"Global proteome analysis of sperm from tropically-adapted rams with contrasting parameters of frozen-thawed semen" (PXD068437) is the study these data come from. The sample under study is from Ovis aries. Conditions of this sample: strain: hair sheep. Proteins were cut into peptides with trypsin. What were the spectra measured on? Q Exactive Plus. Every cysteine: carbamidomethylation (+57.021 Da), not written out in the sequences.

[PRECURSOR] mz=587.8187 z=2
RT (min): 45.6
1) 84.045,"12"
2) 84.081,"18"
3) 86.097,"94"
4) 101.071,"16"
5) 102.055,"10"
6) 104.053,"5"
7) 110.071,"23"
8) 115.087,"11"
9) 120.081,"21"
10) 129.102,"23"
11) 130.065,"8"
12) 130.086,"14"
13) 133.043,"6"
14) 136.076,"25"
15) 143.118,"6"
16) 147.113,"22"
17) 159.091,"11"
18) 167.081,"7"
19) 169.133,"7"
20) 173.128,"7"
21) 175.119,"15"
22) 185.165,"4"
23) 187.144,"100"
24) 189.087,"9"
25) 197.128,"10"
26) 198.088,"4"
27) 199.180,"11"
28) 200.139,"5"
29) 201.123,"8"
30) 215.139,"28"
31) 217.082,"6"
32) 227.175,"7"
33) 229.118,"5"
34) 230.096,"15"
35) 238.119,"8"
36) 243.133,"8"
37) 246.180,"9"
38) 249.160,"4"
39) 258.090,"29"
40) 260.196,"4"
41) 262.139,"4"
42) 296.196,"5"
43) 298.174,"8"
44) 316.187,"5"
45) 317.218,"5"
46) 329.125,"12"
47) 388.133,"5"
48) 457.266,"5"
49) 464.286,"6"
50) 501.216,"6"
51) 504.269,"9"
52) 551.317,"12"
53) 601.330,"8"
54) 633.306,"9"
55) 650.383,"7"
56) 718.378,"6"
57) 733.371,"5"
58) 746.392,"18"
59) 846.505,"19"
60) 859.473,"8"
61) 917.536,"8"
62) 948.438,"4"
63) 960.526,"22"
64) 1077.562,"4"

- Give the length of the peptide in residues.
  The peptide has 11 residues.

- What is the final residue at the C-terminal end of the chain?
  K = lysine.

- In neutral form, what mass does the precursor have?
  Evaluating 2 × (m/z − 1.00728) gives 1173.623 Da.

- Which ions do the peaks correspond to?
  m/z 84.081: imm. K-NH3
m/z 86.097: imm. L/I
m/z 120.081: imm. F
m/z 129.102: y1-H2O
m/z 130.086: y1-NH3
m/z 133.043: imm. C(cam)
m/z 147.113: y1
m/z 230.096: a2
m/z 258.090: b2
m/z 260.196: y2
m/z 296.196: internal-PVV
m/z 317.218: y3
m/z 329.125: b3
m/z 464.286: y4
m/z 551.317: y5
m/z 650.383: y6
m/z 846.505: y8
m/z 917.536: y9
m/z 1077.562: y10

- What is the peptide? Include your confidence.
  PCAPVVSFGIK, 99%

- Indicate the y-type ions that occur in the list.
  y1, y2, y3, y4, y5, y6, y8, y9 and y10.

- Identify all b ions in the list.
  b2 and b3.